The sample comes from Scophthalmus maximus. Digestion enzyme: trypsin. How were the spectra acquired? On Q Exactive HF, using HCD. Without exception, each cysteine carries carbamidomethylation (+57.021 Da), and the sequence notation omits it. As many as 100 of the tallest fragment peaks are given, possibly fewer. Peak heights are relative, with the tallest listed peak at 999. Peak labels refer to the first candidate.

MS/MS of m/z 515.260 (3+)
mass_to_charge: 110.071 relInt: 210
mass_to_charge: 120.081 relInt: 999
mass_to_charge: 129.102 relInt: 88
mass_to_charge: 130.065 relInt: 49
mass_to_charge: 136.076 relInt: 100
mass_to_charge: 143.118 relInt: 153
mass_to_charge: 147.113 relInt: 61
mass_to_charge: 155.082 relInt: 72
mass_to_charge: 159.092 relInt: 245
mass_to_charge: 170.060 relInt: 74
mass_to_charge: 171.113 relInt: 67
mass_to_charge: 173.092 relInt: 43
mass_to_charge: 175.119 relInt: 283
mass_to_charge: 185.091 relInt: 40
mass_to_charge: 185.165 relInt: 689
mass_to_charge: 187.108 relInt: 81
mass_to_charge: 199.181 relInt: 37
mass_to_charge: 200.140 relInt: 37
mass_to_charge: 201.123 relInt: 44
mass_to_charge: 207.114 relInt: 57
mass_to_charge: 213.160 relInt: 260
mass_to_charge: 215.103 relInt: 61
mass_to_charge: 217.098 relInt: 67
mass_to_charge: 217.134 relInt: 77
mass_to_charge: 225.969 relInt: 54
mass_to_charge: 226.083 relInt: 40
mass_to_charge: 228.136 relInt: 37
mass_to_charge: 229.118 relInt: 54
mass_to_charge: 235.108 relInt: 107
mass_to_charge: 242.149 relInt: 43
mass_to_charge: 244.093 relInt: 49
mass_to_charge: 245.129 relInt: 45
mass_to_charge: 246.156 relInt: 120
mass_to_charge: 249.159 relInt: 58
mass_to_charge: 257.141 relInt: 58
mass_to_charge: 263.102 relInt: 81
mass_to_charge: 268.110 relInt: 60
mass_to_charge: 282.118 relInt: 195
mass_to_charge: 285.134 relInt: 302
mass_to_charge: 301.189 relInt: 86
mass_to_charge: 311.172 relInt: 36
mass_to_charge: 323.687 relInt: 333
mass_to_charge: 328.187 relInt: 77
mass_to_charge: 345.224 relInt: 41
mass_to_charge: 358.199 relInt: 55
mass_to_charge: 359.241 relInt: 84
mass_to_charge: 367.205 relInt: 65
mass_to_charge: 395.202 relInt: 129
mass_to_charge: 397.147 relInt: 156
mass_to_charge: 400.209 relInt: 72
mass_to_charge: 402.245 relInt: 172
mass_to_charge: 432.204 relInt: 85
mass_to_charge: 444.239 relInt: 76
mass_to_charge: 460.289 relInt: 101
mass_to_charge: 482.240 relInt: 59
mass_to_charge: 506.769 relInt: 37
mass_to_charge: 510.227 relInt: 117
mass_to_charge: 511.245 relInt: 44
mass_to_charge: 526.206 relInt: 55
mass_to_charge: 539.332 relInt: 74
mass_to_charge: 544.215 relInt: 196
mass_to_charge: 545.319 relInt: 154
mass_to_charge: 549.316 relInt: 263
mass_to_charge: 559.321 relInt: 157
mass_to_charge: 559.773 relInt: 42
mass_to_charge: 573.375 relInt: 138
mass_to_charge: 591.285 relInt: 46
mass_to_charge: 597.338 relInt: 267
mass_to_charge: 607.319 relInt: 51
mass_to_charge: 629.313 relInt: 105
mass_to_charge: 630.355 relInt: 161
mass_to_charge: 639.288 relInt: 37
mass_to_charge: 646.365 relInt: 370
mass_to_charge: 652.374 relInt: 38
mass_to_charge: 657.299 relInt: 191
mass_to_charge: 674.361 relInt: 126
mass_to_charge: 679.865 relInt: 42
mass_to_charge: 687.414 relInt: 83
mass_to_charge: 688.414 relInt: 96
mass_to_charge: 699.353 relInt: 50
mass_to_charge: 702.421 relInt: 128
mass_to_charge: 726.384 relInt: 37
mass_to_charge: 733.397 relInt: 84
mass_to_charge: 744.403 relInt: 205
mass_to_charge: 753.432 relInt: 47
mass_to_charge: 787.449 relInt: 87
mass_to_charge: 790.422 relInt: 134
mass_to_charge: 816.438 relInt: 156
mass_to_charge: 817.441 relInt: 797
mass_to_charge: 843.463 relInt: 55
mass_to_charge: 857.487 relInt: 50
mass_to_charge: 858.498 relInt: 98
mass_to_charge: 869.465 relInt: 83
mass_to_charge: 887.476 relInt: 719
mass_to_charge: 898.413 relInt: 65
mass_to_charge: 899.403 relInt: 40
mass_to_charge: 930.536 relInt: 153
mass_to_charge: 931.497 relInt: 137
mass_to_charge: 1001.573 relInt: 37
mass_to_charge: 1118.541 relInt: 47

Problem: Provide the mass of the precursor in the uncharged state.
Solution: The expression (m/z − 1.00728) × 3 evaluates to 1542.758 Da.

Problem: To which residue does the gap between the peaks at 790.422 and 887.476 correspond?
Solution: The residue mass of proline (P) is 97.053, which matches the gap of 97.054.

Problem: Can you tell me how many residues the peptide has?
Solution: The peptide is 14 residues long.

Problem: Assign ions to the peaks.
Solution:
y1 +R: 175.12
y3 +QV: 402.25
y4 +F: 549.32
y5 +P: 646.37
y5^2+: 323.69
y6 +S: 733.40
y6^2+: 367.21
y7 +G: 790.42
y8 +P: 887.48
y8^2+: 444.24
b2 +FN[Deamidated]: 263.10
b5 +GSH: 544.22
b6 +I: 657.30
b9 +PGS: 898.41
y6-H2O^2+: 358.20
y8-H2O: 869.47
b5-H2O: 526.21
b6-H2O: 639.29
a2: 235.11
int GSH: 282.12
int GSHI: 395.20
int N[Deamidated]GSH: 397.15
Imm-H: 110.07
Imm-F: 120.08

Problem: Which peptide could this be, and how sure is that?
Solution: FN[Deamidated]GSHIPGSPFQVR - near certain, 98%

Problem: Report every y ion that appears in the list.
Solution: y1, y3, y4, y5, y6, y7 and y8.

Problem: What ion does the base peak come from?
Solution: m/z 120.081: Imm-F, the immonium ion of phenylalanine.